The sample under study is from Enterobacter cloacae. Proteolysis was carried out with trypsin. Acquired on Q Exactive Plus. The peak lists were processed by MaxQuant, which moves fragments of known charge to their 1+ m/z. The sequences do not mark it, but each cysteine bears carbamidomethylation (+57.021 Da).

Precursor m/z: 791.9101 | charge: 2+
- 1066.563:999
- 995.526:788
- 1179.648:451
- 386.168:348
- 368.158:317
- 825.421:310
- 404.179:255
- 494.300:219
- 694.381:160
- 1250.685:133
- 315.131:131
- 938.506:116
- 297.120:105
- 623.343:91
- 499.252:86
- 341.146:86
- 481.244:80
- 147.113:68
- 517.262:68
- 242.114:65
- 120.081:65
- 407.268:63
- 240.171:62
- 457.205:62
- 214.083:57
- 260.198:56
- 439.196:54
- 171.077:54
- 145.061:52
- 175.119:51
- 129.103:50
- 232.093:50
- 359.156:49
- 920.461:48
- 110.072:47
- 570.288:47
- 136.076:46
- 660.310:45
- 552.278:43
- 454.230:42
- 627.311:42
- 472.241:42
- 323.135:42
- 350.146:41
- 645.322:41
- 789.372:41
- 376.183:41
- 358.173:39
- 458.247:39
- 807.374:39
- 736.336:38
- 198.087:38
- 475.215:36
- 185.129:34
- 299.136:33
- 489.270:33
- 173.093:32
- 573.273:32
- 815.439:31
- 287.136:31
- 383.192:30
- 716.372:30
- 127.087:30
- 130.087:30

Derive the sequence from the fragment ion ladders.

The 2+ precursor ion, m/z 791.9101, has neutral mass 1581.806 Da.

y series, read from the C-terminus, starting from water plus a proton (19.018):
y1 147.113: +128.095 = K
y2 260.198: +113.085 = L/I
y3 407.268: +147.070 = F
y4 494.300: +87.032 = S
y5 623.343: +129.043 = E
y6 694.381: +71.038 = A
y7 825.421: +131.040 = M
y8 938.506: +113.085 = L/I
y9 995.526: +57.020 = G
y10 1066.563: +71.037 = A
y11 1179.648: +113.085 = L/I
y12 1250.685: +71.037 = A
MH+ minus the last y ion: 332.13 = a gap (residues unknown)

With a proton (1.007) as the starting point, the b ladder from the N-terminus reads:
b2 145.061: +144.054 = a gap that could be G + S
b3 232.093: +87.032 = S
b5 404.179: +172.086 = a gap that could be A + T
b6 517.262: +113.083 = L/I
b? 645.322: +128.060 = a gap that could be Q, or A + G

Across the two ladders, b 232.093 to the complement of y 1250.685: 101.04 = T

That gives <gap 144.054>STALAGLMAESFLK; these steps do not settle the rest. L = Leu or Ile.

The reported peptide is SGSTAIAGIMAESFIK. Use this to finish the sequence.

144.054 Da is SG, whose residues add up to 144.053.
The peptide's calculated mass is 1581.807 Da.

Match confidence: 99%
What each peak is:
| m/z | ion |
|---|---|
| 147.113 | y1 +K |
| 260.198 | y2 +I |
| 407.268 | y3 +F |
| 494.300 | y4 +S |
| 623.343 | y5 +E |
| 694.381 | y6 +A |
| 825.421 | y7 +M |
| 938.506 | y8 +I |
| 995.526 | y9 +G |
| 1066.563 | y10 +A |
| 1179.648 | y11 +I |
| 1250.685 | y12 +A |
| 145.061 | b2 +SG |
| 232.093 | b3 +S |
| 404.179 | b5 +TA |
| 517.262 | b6 +I |
| 645.322 | b8 +AG |
| 129.103 | y1-H2O |
| 130.087 | y1-NH3 |
| 214.083 | b3-H2O |
| 315.131 | b4-H2O |
| 386.168 | b5-H2O |
| 499.252 | b6-H2O |
| 570.288 | b7-H2O |
| 627.311 | b8-H2O |
| 376.183 | a5 |
| 489.270 | a6 |
| 173.093 | int. TA |
| 185.129 | int. AI |
| 120.081 | imm. F |